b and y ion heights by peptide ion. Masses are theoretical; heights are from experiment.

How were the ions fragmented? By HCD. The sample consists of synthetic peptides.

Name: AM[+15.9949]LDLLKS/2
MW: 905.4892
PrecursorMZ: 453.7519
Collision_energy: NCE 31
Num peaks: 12
106.050 11 y1
219.080 88 b2
234.145 100 y2
332.164 14 b3
347.229 22 y3
418.233 9 y7 2+
447.191 40 b4
460.313 24 y4
560.275 19 b5
575.340 45 y5
688.424 81 y6
835.459 8 y7

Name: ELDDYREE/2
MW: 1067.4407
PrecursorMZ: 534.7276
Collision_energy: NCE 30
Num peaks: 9
148.060 9 y1
243.134 8 b2
413.664 6 y6 2+
433.204 37 y3
470.206 4 y7 2+
596.267 75 y4
711.294 47 y5
826.321 100 y6
939.405 5 y7

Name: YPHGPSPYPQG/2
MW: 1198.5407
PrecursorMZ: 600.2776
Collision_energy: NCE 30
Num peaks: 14
204.098 7 y2
261.123 3 b2
301.151 100 y3
368.674 8 b7 2+
398.182 4 b3
450.206 7 b8 2+
455.204 3 b4
464.214 2 y4
498.732 10 b9 2+
561.267 4 y5
562.762 4 b10 2+
639.289 34 b6
736.341 8 b7
899.405 91 b8

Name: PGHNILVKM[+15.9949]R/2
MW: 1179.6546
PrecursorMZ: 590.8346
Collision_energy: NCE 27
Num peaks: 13
175.119 13 y1
292.140 27 b3
316.679 14 b6 2+
406.183 21 b4
450.249 15 y3
513.797 100 y8 2+
519.267 34 b5
542.308 40 y9 2+
549.318 27 y4
632.352 16 b6
662.402 45 y5
775.486 23 y6
889.529 35 y7

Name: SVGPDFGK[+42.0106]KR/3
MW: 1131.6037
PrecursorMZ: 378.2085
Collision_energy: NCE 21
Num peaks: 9
187.108 6 b2
339.208 6 y5 2+
396.722 2 y6 2+
445.248 7 y7 2+
473.759 100 y8 2+
523.293 3 y9 2+
530.341 4 y4
677.409 3 y5
792.436 3 y6

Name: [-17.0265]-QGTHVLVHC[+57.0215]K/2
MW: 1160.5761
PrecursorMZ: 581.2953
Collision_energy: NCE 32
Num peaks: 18
147.113 20 y1
270.108 2 b3
307.143 100 y2
407.167 84 b4
428.227 20 b8 2+
444.202 60 y3
446.745 25 y7 2+
497.269 6 y8 2+
506.236 67 b5
508.243 22 b9 2+
525.779 1 y9 2+
543.271 29 y4
619.320 58 b6
656.355 67 y5
718.388 58 b7
755.423 34 y6
855.447 27 b8
1015.478 5 b9

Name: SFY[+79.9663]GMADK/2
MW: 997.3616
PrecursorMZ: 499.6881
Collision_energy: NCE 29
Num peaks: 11
147.113 9 y1
235.108 18 b2
262.140 13 y2
333.177 13 y3
456.172 33 y7 2+
464.217 5 y4
478.137 6 b3
521.239 28 y5
535.159 6 b4
764.268 100 y6
911.337 8 y7

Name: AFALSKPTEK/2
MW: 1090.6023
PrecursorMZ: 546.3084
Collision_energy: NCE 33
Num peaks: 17
147.113 12 y1
219.113 92 b2
276.155 8 y2
290.150 51 b3
345.195 4 y6 2+
377.203 6 y3
401.737 13 y7 2+
403.234 2 b4
437.256 29 y8 2+
474.256 100 y4
490.266 2 b5
510.790 16 y9 2+
602.351 17 y5
689.383 64 y6
802.467 36 y7
873.504 57 y8
1020.572 2 y9

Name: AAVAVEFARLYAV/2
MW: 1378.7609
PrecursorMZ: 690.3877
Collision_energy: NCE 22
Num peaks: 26
118.086 10 y1
143.081 8 b2
189.123 79 y2
242.150 52 b3
313.187 81 b4
352.187 22 y3
412.255 54 b5
458.256 74 b9 2+
465.271 13 y4
514.798 53 b10 2+
541.298 29 b6
596.330 60 b11 2+
619.351 8 y11 2+
621.372 28 y5
631.848 58 b12 2+
688.366 15 b7
692.409 32 y6
759.404 10 b8
839.477 46 y7
915.505 27 b9
968.520 100 y8
1028.589 92 b10
1067.588 47 y9
1138.625 37 y10
1191.652 59 b11
1262.689 13 b12